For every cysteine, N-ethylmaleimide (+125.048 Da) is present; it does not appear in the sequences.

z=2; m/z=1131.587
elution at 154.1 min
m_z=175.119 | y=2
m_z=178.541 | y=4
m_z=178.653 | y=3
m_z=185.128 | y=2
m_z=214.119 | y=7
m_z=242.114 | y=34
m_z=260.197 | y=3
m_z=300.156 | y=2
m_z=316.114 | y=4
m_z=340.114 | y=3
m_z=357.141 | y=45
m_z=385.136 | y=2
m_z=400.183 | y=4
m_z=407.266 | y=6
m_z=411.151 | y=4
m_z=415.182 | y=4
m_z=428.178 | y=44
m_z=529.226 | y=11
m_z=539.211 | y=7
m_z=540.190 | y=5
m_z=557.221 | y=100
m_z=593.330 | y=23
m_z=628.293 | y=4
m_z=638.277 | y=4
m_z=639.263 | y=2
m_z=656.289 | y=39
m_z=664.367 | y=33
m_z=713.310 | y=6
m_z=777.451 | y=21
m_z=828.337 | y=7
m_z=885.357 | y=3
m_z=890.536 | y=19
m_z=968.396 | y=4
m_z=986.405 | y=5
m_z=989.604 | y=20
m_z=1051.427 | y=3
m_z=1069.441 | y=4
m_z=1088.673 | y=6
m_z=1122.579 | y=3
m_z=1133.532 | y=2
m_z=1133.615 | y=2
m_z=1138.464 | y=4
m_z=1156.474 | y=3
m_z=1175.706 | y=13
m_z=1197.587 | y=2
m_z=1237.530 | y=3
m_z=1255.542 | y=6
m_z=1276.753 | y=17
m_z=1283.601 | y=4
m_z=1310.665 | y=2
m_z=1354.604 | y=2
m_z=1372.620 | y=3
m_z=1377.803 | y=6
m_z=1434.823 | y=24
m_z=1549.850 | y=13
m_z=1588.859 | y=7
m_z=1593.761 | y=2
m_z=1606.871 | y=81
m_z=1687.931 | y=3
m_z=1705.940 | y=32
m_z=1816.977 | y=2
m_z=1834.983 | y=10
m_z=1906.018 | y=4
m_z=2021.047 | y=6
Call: (+26.02)-SQDAEVGDGTTSVVLLAGEFLK [low, 45%]; other [low, 55%]
Matched peaks:
m_z=175.119 | y=2 | annotation=unknown
m_z=178.541 | y=4 | annotation=unknown
m_z=178.653 | y=3 | annotation=unknown
m_z=185.128 | y=2 | annotation=internal LA
m_z=214.119 | y=7 | annotation=a2+
m_z=242.114 | y=34 | annotation=b2+
m_z=260.197 | y=3 | annotation=y2+
m_z=300.156 | y=2 | annotation=internal AEV
m_z=316.114 | y=4 | annotation=internal DAE
m_z=340.114 | y=3 | annotation=b3-NH3+
m_z=357.141 | y=45 | annotation=b3+
m_z=385.136 | y=2 | annotation=unknown
m_z=400.183 | y=4 | annotation=a4+
m_z=407.266 | y=6 | annotation=y3+
m_z=411.151 | y=4 | annotation=b4-NH3+
m_z=415.182 | y=4 | annotation=internal DAEV
m_z=428.178 | y=44 | annotation=b4+
m_z=529.226 | y=11 | annotation=a5+
m_z=539.211 | y=7 | annotation=b5-H2O+
m_z=540.190 | y=5 | annotation=b5-NH3+
m_z=557.221 | y=100 | annotation=b5+
m_z=593.330 | y=23 | annotation=y5+
m_z=628.293 | y=4 | annotation=a6+
m_z=638.277 | y=4 | annotation=b6-H2O+
m_z=639.263 | y=2 | annotation=b6-NH3+
m_z=656.289 | y=39 | annotation=b6+
m_z=664.367 | y=33 | annotation=y6+
m_z=713.310 | y=6 | annotation=b7+
m_z=777.451 | y=21 | annotation=y7+
m_z=828.337 | y=7 | annotation=b8+
m_z=885.357 | y=3 | annotation=b9+
m_z=890.536 | y=19 | annotation=y8+
m_z=968.396 | y=4 | annotation=b10-H2O+
m_z=986.405 | y=5 | annotation=b10+
m_z=989.604 | y=20 | annotation=y9+
m_z=1051.427 | y=3 | annotation=unknown
m_z=1069.441 | y=4 | annotation=b11-H2O+
m_z=1088.673 | y=6 | annotation=y10+
m_z=1122.579 | y=3 | annotation=parent-H2O++
m_z=1133.532 | y=2 | annotation=unknown
m_z=1133.615 | y=2 | annotation=unknown
m_z=1138.464 | y=4 | annotation=unknown
m_z=1156.474 | y=3 | annotation=b12-H2O+
m_z=1175.706 | y=13 | annotation=y11+
m_z=1197.587 | y=2 | annotation=unknown
m_z=1237.530 | y=3 | annotation=unknown
m_z=1255.542 | y=6 | annotation=b13-H2O+
m_z=1276.753 | y=17 | annotation=y12+
m_z=1283.601 | y=4 | annotation=unknown
m_z=1310.665 | y=2 | annotation=unknown
m_z=1354.604 | y=2 | annotation=b14-H2O+
m_z=1372.620 | y=3 | annotation=b14+
m_z=1377.803 | y=6 | annotation=y13+
m_z=1434.823 | y=24 | annotation=y14+
m_z=1549.850 | y=13 | annotation=y15+
m_z=1588.859 | y=7 | annotation=y16-H2O+
m_z=1593.761 | y=2 | annotation=unknown
m_z=1606.871 | y=81 | annotation=y16+
m_z=1687.931 | y=3 | annotation=y17-H2O+
m_z=1705.940 | y=32 | annotation=y17+
m_z=1816.977 | y=2 | annotation=y18-H2O+
m_z=1834.983 | y=10 | annotation=y18+
m_z=1906.018 | y=4 | annotation=y19+
m_z=2021.047 | y=6 | annotation=y20+

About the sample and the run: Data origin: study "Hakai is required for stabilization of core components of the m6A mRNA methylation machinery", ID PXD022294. Origin (species): Drosophila melanogaster. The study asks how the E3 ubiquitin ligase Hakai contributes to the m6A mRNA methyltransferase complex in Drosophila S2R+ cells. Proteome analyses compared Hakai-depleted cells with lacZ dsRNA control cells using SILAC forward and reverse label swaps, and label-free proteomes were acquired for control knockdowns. Experimental condition: strain: S2R+; material: cells; silac mix: Hakai knockdown (heavy) vs lacZ control knockdown (light), forward. The enzyme used for digestion was trypsin. Acquisition details: instrument Q Exactive Plus, fragmentation HCD.